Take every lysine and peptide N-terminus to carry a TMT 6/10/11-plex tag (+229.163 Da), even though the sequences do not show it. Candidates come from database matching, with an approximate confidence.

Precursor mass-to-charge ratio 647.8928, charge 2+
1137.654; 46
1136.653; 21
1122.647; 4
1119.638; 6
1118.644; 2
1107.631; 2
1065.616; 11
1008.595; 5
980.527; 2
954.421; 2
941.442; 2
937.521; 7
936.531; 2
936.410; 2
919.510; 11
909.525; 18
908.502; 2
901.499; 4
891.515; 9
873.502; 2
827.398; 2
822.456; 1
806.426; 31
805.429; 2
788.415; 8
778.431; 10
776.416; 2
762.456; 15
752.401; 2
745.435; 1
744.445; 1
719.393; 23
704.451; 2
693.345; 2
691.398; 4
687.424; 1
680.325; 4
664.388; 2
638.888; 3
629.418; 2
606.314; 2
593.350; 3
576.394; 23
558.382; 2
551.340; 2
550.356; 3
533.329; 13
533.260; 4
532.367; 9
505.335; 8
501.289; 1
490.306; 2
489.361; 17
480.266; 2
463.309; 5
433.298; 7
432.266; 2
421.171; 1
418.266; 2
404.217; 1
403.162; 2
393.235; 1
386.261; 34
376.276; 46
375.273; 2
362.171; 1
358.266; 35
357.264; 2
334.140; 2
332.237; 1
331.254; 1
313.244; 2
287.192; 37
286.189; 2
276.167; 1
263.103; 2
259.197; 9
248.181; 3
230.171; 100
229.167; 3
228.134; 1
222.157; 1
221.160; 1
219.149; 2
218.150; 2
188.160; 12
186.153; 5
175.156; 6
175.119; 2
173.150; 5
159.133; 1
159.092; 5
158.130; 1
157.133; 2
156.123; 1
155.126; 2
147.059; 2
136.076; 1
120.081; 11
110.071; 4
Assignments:
  120.081 imm(F)
  230.171 tag ion
  259.197 a1
  263.103 internal FD
  287.192 b1
  334.140 internal FDA
  358.266 a2
  362.171 internal VFD
  376.276 y1
  386.261 b2
  421.171 internal FDAS
  489.361 y2
  505.335 a3
  533.329 b3
  558.382 y3-H2O
  576.394 y3
  629.418 y4-H2O
  638.888 p-H2O++
  691.398 a5
  719.393 b5
  744.445 y5-H2O
  745.435 y5-NH3
  762.456 y5
  778.431 a6
  788.415 b6-H2O
  806.426 b6
  891.515 y6-H2O
  901.499 b7-H2O
  909.525 y6
  919.510 b7
  1008.595 y7
ID: GVFDASLK, probability 99%
Modifications: only the fixed ones; Theoretical neutral mass: 1293.7698 Da; Share of listed intensity explained: 66%; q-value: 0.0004; Source protein: Transmembrane protein 245 (TMEM245, Q9H330); Organism: Homo sapiens; Precursor neutral mass: 1293.771 Da

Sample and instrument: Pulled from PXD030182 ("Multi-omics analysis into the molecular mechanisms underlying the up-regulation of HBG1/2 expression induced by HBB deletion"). Derived from Homo sapiens. The study asks how homozygous knockout of HBB in the human erythroid progenitor cell line HUDEP2 leads to up-regulation of HBG1/2 (fetal globin). Wild-type and HBB-knockout cells (three biological replicates each) were compared by ATAC-seq, RNA-seq, TMT-labelled proteomics and TiO2-enriched phosphoproteomics. The digestion used trypsin. How were the spectra acquired? On LTQ Orbitrap, using HCD.